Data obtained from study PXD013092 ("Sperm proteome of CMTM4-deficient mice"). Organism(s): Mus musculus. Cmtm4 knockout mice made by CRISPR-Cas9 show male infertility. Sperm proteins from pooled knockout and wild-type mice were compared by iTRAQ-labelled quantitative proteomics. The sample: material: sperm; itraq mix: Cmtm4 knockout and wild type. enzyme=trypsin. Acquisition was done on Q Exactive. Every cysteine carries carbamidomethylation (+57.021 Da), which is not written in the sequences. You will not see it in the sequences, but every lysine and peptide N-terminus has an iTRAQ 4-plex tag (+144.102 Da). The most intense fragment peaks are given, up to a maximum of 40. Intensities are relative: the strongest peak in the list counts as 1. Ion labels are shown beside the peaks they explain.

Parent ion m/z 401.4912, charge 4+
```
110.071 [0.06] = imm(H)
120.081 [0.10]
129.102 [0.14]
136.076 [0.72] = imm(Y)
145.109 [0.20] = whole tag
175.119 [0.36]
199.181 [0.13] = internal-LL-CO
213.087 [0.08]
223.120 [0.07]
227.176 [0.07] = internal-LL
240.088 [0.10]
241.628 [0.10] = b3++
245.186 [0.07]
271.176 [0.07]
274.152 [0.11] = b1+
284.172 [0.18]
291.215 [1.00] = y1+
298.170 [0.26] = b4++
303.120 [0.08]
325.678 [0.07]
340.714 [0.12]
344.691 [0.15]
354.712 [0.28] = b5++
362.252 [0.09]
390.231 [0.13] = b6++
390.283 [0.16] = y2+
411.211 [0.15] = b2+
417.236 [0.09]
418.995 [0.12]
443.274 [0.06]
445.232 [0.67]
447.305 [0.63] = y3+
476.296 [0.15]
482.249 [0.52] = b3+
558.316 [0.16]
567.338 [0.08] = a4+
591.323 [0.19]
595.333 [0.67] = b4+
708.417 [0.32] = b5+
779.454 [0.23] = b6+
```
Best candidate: EHALLAYTLGVK
Conf.: 99%
PTMs: only the fixed ones
Formula: C69[13C]6H123N17[15N]2O19
Calculated monoisotopic mass: 1601.9385 Da
Precursor mass error: -1.7 ppm
Explained intensity: 65%
Observed mass: 1601.936 Da